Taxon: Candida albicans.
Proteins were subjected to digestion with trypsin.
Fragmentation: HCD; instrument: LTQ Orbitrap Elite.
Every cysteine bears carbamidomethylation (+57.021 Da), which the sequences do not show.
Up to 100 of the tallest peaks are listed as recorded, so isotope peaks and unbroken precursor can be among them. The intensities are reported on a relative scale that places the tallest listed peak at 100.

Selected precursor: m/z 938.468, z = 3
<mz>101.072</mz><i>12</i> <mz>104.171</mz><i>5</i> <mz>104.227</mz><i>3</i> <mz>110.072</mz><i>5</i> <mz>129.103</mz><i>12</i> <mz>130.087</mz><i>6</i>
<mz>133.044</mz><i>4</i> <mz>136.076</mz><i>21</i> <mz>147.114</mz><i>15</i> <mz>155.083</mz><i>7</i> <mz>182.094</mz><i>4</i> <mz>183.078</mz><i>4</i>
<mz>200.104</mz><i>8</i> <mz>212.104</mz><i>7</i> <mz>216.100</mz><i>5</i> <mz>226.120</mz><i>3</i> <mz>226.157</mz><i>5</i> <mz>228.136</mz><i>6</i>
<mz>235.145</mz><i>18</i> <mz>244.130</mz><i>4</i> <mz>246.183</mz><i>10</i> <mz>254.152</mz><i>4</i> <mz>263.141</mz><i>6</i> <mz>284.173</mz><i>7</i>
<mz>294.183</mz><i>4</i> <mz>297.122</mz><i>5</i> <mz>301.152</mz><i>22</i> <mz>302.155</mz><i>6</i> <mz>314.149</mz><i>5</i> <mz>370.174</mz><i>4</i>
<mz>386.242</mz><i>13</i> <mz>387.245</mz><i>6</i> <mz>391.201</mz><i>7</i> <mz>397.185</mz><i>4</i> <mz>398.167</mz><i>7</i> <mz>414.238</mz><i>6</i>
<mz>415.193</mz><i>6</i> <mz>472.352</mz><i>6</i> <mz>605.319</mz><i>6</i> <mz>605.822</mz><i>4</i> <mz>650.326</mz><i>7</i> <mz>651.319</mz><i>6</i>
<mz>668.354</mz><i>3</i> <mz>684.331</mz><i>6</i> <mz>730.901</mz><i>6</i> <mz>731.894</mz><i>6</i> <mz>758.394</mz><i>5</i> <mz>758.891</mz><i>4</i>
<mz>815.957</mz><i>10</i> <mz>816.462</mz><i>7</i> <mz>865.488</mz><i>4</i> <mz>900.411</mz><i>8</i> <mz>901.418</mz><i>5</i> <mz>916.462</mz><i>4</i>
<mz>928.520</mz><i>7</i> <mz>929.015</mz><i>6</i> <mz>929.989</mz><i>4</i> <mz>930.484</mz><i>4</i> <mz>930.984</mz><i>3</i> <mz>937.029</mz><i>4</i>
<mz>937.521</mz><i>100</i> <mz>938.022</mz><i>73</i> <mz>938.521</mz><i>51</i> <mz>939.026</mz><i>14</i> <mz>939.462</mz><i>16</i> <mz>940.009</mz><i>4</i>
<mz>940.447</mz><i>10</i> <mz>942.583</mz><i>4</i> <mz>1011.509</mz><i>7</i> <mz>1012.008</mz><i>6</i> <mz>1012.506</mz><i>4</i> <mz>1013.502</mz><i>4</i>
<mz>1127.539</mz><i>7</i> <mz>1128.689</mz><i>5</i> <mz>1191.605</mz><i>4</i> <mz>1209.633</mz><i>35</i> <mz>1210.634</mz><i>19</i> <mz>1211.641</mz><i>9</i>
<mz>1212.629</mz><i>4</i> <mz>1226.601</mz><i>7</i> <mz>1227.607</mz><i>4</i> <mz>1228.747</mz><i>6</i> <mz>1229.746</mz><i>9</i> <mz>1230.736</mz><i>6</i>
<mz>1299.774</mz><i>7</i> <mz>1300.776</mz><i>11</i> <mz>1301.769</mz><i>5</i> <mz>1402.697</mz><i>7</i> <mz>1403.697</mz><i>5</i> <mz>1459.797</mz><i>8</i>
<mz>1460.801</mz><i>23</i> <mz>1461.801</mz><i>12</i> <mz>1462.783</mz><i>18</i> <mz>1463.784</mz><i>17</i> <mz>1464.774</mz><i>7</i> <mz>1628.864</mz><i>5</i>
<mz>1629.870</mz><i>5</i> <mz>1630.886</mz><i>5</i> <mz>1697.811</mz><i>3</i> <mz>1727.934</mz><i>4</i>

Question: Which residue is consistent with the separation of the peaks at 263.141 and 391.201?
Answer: A residue mass of 128.059, that of glutamine (Q), matches the observed gap of 128.060.

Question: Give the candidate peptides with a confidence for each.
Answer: YVQSSINPNINSGNVVNLSEGEVDHK [near certain]

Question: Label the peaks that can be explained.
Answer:
* 101.072 = imm. Q
* 110.072 = imm. H
* 129.103 = y(1)-H2O+
* 130.087 = y(1)-NH3+
* 136.076 = imm. Y
* 147.114 = y(1)+
* 200.104 = y(3)++
* 235.145 = a(2)+
* 263.141 = b(2)+
* 284.173 = y(2)+
* 391.201 = b(3)+
* 684.331 = y(6)+
* 900.411 = y(8)+
* 901.418 = y(8)+ isotope
* 1011.509 = y(19)++
* 1012.008 = y(19)++ isotope
* 1012.506 = y(19)++ 2nd isotope
* 1013.502 = y(9)+
* 1127.539 = y(10)+
* 1212.629 = b(11)-H2O+
* 1226.601 = y(11)+
* 1227.607 = y(11)+ isotope
* 1697.811 = y(16)+
Likely also present: SGVGICATSVTRPDLLVK (2+, m/z 937.02): b(3)+ 244.130, y(2)+ 246.183, b(4)+ 301.152, b(5)+ 414.238, y(4)+ 472.352, y(12)+ 1299.774, y(13)+ 1459.797